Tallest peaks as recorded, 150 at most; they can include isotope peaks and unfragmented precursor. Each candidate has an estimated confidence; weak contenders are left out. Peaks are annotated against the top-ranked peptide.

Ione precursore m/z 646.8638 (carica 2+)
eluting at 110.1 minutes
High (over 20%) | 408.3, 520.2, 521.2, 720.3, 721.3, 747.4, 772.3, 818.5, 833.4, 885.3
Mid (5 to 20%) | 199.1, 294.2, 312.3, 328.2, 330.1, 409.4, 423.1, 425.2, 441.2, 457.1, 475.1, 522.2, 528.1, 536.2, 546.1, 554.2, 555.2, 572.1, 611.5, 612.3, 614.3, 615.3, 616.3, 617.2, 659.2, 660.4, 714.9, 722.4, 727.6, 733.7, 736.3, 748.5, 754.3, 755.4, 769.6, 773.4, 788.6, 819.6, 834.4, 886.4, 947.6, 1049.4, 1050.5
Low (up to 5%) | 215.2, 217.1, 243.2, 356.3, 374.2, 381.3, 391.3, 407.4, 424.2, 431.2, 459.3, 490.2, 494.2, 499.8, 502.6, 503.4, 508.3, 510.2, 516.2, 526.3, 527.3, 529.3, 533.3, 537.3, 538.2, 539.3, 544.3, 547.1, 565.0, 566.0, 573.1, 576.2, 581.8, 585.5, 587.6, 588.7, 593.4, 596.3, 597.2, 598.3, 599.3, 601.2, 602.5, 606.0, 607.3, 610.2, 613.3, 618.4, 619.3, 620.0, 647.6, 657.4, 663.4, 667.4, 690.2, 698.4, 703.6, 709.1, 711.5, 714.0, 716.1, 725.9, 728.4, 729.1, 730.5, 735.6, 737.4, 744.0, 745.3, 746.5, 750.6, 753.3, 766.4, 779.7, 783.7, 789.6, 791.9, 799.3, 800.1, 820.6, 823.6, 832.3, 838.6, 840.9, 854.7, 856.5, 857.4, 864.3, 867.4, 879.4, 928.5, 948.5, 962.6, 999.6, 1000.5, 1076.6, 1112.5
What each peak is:
- 294.2: y2+ +LR(+6)
- 408.3: y3+ +N
- 521.2: y4+ +I
- 747.4: y6+ +LL
- 818.5: y7+ +A
- 947.6: y8+ +E
- 1076.6: y9+ +E
- 217.1: b2+ +DT
- 475.1: b4+ +EE
- 546.1: b5+ +A
- 659.2: b6+ +L
- 772.3: b7+ +L
- 885.3: b8+ +I
- 1112.5: b10+ +NL
- 616.3: y5-H2O+
- 457.1: b4-H2O+
- 528.1: b5-H2O+
- 754.3: b7-H2O+
- 867.4: b8-H2O+
- 409.4: y3+ iso1
- 522.2: y4+ iso1
- 529.3: b5-H2O+ iso1
- 547.1: b5+ iso1
- 748.5: y6+ iso1
- 755.4: b7-H2O+ iso1
- 773.4: b7+ iso1
- 819.6: y7+ iso1
- 886.4: b8+ iso1
- 948.5: y8+ iso1
Ranking:
- DTEEALLINLR(+6), confident, 99%
Molecular formula: C49[13C]6H95N15O20; Calculated mass: 1291.7079 Da; Error: +4.0 ppm; Matched intensity: 42%; Cleavages seen: 9 of 10

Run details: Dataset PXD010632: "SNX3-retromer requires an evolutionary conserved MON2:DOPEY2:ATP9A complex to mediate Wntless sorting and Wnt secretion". Species: Homo sapiens. The peptides result from digestion with trypsin. Instrument used: LTQ Orbitrap Velos. Fragmentation used: CID. Fragment m/z values are accurate only to about 0.5.